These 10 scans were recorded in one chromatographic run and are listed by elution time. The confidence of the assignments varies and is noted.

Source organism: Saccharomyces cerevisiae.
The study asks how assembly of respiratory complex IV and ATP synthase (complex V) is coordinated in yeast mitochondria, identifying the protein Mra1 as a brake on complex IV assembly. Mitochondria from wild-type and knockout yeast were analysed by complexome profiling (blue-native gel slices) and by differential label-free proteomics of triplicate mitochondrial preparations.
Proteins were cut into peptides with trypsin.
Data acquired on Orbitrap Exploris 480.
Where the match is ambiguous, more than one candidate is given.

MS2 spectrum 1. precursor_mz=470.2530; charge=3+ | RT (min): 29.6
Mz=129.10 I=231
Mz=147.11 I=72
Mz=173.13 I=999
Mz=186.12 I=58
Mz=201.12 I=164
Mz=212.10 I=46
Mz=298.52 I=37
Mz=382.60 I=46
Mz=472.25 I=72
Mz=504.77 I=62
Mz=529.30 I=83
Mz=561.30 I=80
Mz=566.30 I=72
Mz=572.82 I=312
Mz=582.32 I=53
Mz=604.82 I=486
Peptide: SISLEK(+57.02)QSGM(+15.99)KK
Chance of being right: 35%
Not ruled out: none close
Peak identities:
129.10 → y(1)-H2O+
147.11 → y(1)+
173.13 → a(2)+
201.12 → b(2)+
504.77 → y(8)++
561.30 → y(9)++
566.30 → y(5)+
572.82 → y(10)-CH4SO++
604.82 → y(10)++

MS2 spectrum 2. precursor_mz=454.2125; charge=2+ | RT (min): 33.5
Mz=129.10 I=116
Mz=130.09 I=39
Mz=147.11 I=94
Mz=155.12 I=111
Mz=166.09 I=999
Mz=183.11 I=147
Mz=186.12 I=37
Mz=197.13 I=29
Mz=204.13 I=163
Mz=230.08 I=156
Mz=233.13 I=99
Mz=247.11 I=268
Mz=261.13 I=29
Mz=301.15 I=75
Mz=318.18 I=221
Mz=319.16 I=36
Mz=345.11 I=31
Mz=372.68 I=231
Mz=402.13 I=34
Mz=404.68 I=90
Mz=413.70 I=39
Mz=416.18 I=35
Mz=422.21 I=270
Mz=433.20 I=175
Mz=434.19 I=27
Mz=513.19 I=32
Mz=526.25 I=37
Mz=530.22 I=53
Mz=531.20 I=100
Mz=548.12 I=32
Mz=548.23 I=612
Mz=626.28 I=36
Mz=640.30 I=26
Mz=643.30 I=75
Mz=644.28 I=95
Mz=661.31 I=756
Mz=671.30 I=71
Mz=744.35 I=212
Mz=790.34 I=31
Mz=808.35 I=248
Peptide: VM(+15.99)LNDN(+0.98)GK
Chance of being right: 70%
Not ruled out: VM(+15.99)LN(+0.98)DNGK - 30%
Same sequence; the site is what is uncertain.
Peak identities for the leading candidate:
129.10 → y(1)-H2O+
130.09 → y(1)-NH3+
147.11 → y(1)+
183.11 → b(2)-CH4SO+
186.12 → y(2)-H2O+
204.13 → y(2)+
233.13 → M(+15.99)L-CO internal
247.11 → b(2)+
261.13 → M(+15.99)L internal
301.15 → y(3)-H2O+
319.16 → y(3)+
345.11 → NDN(+0.98) internal
372.68 → y(7)-CH4SO++
402.13 → NDN(+0.98)G internal
404.68 → y(7)++
416.18 → y(4)-H2O+
422.21 → precursor-CH4SO++
434.19 → y(4)+
530.22 → y(5)-H2O+
531.20 → y(5)-NH3+
548.23 → y(5)+
640.30 → b(6)-CH4SO+
643.30 → y(6)-H2O+
644.28 → y(6)-NH3+
661.31 → y(6)+
744.35 → y(7)-CH4SO+
790.34 → y(7)-H2O+
808.35 → y(7)+

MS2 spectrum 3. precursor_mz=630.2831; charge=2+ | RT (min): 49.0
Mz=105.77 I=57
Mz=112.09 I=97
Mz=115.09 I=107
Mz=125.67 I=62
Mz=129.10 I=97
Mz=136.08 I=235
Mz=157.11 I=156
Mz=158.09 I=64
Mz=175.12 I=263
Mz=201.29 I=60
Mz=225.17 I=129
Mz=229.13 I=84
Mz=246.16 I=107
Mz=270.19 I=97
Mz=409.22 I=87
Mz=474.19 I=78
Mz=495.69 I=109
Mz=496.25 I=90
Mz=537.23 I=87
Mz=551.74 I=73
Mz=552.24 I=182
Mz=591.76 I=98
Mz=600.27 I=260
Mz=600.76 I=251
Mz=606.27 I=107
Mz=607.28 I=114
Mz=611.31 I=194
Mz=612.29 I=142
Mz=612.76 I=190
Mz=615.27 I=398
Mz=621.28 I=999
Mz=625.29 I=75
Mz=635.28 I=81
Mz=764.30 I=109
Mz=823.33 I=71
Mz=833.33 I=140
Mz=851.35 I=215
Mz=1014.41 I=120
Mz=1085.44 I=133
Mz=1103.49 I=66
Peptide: RLPEDESYAR with an aluminium ion in place of three protons (+23.958 Da); the site is not settled
Chance of being right: 90%
Not ruled out: none close
Peak identities:
112.09 → imm R-NH3
136.08 → imm Y
157.11 → y(1)-H2O+
158.09 → y(1)-NH3+
175.12 → y(1)+
229.13 → y(2)-NH3+
246.16 → y(2)+
270.19 → b(2)+
409.22 → y(3)+
495.69 → y(8)++
496.25 → y(4)+
552.24 → y(9)++
607.28 → y(5)-H2O+
621.28 → precursor-H2O++
625.29 → y(5)+
635.28 → b(5)+
764.30 → b(6)+
833.33 → b(7)-H2O+
851.35 → b(7)+
1014.41 → b(8)+
1085.44 → b(9)+

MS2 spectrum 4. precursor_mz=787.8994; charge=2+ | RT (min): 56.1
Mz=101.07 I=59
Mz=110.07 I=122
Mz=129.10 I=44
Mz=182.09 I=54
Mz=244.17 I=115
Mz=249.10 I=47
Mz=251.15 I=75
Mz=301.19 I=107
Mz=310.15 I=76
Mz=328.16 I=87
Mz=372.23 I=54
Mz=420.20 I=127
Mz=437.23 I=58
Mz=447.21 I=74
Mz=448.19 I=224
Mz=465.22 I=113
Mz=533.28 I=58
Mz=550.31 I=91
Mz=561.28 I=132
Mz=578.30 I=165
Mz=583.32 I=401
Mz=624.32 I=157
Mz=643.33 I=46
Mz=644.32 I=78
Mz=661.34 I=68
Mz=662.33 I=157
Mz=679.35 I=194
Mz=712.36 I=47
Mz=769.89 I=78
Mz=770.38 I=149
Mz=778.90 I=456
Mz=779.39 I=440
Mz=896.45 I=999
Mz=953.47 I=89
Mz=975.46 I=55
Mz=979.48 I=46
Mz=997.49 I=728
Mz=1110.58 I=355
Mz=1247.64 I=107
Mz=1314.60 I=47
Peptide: QAQHLTPSEPNAGPK
Chance of being right: 99%
Not ruled out: none close
Peak identities:
101.07 → a(1)+
110.07 → imm H
129.10 → y(1)-H2O+
182.09 → b(2)-H2O+
244.17 → y(2)+
251.15 → HL internal
301.19 → y(3)+
310.15 → b(3)-H2O+
328.16 → b(3)+
372.23 → y(4)+
437.23 → a(4)+
447.21 → b(4)-H2O+
448.19 → b(4)-NH3+
465.22 → b(4)+
550.31 → a(5)+
561.28 → b(5)-NH3+
578.30 → b(5)+
583.32 → y(6)+
624.32 → y(12)++
661.34 → b(6)-H2O+
662.33 → b(6)-NH3+
679.35 → b(6)+
712.36 → y(7)+
778.90 → precursor-H2O++
779.39 → precursor-NH3++
896.45 → y(9)+
975.46 → b(9)-NH3+
979.48 → y(10)-H2O+
997.49 → y(10)+
1110.58 → y(11)+
1247.64 → y(12)+
1314.60 → b(13)-NH3+

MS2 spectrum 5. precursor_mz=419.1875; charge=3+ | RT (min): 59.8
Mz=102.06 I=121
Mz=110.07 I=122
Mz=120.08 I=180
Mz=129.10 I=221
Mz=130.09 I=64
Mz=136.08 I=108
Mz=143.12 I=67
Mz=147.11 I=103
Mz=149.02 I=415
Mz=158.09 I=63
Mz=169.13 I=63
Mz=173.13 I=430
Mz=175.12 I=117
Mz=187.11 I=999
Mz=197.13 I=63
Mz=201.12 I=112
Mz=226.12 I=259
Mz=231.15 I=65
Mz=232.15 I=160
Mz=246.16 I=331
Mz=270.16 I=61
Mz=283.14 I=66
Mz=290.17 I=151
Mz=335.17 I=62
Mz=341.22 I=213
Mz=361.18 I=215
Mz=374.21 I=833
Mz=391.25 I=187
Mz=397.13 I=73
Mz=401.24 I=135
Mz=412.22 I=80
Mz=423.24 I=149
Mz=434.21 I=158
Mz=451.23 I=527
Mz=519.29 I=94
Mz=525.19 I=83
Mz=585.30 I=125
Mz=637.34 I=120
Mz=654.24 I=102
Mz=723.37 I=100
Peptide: SGLDQEQLDAR + an aluminium ion in place of three protons (+23.958 Da) (site open)
Chance of being right: 40%
Not ruled out: none close
Peak identities:
102.06 → imm E
158.09 → y(1)-NH3+
175.12 → y(1)+
246.16 → y(2)+
361.18 → y(3)+
397.13 → b(4)+
525.19 → b(5)+
585.30 → y(5)-NH3+
654.24 → b(6)+

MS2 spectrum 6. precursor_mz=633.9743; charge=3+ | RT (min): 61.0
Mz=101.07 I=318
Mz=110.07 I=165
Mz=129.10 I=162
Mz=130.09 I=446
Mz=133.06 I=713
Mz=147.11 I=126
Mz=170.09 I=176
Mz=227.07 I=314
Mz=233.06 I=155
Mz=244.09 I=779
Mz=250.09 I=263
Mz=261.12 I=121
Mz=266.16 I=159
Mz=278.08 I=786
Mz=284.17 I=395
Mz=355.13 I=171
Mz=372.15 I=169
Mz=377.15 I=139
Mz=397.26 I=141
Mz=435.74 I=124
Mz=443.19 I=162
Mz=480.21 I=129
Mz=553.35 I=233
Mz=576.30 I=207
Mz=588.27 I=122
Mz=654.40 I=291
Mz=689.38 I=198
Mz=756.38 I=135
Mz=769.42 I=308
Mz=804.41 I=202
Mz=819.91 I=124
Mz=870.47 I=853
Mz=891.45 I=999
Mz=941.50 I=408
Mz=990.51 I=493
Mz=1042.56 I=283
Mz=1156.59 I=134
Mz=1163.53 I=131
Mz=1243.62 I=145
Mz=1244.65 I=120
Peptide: unidentified

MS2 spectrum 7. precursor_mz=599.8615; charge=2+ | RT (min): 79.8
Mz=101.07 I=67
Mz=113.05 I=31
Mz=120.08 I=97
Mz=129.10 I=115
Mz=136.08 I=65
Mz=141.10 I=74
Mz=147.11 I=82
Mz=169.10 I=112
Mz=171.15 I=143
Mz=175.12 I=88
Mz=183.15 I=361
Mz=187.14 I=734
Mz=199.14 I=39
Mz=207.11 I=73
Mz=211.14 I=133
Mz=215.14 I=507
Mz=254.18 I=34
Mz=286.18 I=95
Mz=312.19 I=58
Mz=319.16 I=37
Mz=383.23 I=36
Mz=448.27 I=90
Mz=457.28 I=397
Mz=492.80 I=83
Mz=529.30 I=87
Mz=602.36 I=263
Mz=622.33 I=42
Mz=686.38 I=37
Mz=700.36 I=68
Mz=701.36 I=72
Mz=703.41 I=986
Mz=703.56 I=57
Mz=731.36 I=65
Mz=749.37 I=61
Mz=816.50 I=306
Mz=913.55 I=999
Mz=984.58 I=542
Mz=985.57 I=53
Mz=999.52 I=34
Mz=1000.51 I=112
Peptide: TIAPITGTIK(+27.99)R
Chance of being right: 70%
Not ruled out: TIAPITGT(+27.99)IKR - 15%
Same sequence; the site is what is uncertain.
Peak identities for the leading candidate:
141.10 → AP-CO internal
169.10 → AP internal
175.12 → y(1)+
183.15 → PI-CO internal
187.14 → a(2)+
211.14 → PI internal
215.14 → b(2)+
286.18 → b(3)+
312.19 → PIT internal
448.27 → y(8)-H2O++
457.28 → y(8)++
492.80 → y(9)++
602.36 → y(5)+
686.38 → y(6)-NH3+
703.41 → y(6)+
816.50 → y(7)+
913.55 → y(8)+
984.58 → y(9)+

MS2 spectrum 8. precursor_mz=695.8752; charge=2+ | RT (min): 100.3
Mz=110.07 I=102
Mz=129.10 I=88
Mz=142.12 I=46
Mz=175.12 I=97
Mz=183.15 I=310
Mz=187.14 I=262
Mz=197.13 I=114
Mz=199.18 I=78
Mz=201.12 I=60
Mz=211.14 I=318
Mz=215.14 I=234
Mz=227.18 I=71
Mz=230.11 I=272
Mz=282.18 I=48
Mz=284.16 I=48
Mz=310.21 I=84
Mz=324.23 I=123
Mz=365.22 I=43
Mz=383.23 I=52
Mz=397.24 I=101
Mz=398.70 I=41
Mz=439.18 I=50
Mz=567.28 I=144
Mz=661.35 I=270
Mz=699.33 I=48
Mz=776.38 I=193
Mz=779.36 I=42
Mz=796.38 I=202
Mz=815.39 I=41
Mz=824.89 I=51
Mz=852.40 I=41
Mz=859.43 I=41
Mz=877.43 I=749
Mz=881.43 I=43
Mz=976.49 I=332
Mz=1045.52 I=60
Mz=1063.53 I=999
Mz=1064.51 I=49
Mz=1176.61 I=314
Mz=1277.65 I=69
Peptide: LTISVTDTE(+14.02)VE(+14.02)R
Chance of being right: 85%
Not ruled out: none close
Peak identities:
175.12 → y(1)+
187.14 → a(2)+
197.13 → b(2)-H2O+
201.12 → IS internal
215.14 → b(2)+
310.21 → b(3)-H2O+
397.24 → b(4)-H2O+
661.35 → y(5)+
776.38 → y(6)+
877.43 → y(7)+
976.49 → y(8)+
1045.52 → y(9)-H2O+
1063.53 → y(9)+
1176.61 → y(10)+
1277.65 → y(11)+

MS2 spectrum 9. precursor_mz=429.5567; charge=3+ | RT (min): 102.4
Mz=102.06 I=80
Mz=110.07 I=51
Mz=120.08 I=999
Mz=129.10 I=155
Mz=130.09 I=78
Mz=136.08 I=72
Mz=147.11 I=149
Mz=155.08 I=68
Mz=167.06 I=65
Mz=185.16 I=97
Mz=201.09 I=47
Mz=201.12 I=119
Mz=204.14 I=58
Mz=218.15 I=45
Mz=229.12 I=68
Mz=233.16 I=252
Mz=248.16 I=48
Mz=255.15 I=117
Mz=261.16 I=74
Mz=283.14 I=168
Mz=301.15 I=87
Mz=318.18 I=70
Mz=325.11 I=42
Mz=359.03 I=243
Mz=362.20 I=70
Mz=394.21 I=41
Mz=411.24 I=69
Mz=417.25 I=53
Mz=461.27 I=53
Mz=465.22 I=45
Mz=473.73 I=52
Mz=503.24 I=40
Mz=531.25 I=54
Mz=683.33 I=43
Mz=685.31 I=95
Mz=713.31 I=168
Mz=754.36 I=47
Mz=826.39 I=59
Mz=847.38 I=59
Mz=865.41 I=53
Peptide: FLVEAELVNTK with an aluminium ion in place of three protons (+23.958 Da) (unlocalised)
Chance of being right: 90%
Not ruled out: none close
Peak identities:
102.06 → imm E
120.08 → imm F
129.10 → y(1)-H2O+
130.09 → y(1)-NH3+
147.11 → y(1)+
201.09 → AE internal
233.16 → a(2)+
248.16 → y(2)+
261.16 → b(2)+
362.20 → y(3)+
461.27 → y(4)+
685.31 → a(6)+
713.31 → b(6)+
826.39 → b(7)+

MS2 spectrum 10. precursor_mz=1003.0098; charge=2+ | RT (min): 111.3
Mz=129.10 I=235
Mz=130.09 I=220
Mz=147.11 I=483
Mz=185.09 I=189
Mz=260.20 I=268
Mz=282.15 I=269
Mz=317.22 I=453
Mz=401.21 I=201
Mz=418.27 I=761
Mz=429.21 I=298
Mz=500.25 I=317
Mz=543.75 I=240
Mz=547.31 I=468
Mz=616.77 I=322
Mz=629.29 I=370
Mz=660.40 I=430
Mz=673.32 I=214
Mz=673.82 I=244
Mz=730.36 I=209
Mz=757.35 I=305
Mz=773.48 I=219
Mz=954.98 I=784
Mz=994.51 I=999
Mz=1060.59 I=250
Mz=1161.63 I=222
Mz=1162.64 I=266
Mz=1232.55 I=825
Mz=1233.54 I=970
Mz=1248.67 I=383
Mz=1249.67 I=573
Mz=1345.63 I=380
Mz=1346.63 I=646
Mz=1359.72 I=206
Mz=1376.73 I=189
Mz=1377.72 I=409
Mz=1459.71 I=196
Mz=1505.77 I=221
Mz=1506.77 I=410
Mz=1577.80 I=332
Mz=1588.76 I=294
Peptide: PPSFAEQSTSAEILETGIK
Chance of being right: 99%
Not ruled out: none close
Peak identities:
129.10 → y(1)-H2O+
130.09 → y(1)-NH3+
147.11 → y(1)+
185.09 → PS internal
260.20 → y(2)+
282.15 → b(3)+
317.22 → y(3)+
418.27 → y(4)+
429.21 → b(4)+
500.25 → b(5)+
547.31 → y(5)+
629.29 → b(6)+
660.40 → y(6)+
757.35 → b(7)+
773.48 → y(7)+
994.51 → precursor-NH3++
1060.59 → y(10)+
1161.63 → y(11)+
1232.55 → b(12)+
1233.54 → b(12)+ isotope
1248.67 → y(12)+
1249.67 → y(12)+ isotope
1345.63 → b(13)+
1376.73 → y(13)+
1505.77 → y(14)+